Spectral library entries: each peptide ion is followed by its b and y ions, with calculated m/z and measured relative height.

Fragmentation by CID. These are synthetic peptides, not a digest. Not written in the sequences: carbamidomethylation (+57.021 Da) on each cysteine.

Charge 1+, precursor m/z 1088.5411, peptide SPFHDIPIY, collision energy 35
469.219	4 b4+
584.246	20 b5+
697.330	100 b6+
757.388	11 y6+
794.383	4 b7+
904.456	3 y7+
907.467	23 b8+

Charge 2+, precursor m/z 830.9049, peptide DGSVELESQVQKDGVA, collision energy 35
361.172	1 y4+
488.199	1 b5+
489.267	5 y5+
601.283	2 b6+
617.325	2 y6+
650.823	2 b12++
651.830	1 y12++
701.365	2 y13++
708.336	6 b13++
716.394	4 y7+
730.325	5 b7+
736.847	67 b14++
773.391	10 y15++
786.381	100 b15++
817.357	1 b8+
931.484	2 y9+
945.416	2 b9+
1044.484	5 b10+
1060.527	1 y10+
1172.543	6 b11+
1173.611	3 y11+
1300.638	5 b12+
1415.665	2 b13+
1472.686	2 b14+

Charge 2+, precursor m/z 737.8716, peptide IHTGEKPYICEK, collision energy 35
251.150	50 b2+
276.155	5 y2+
352.198	16 b3+
436.186	31 y3+
469.244	3 y7++
520.282	14 b9++
538.262	36 b5+
549.270	9 y4+
600.298	10 b10++
612.800	47 y10++
664.819	28 b11++
666.357	34 b6+
681.330	57 y11++
712.333	10 y5+
809.386	60 y6+
926.473	7 b8+
937.481	38 y7+
1039.557	28 b9+
1066.524	7 y8+
1123.545	53 y9+
1199.588	3 b10+
1224.593	100 y10+
1328.630	14 b11+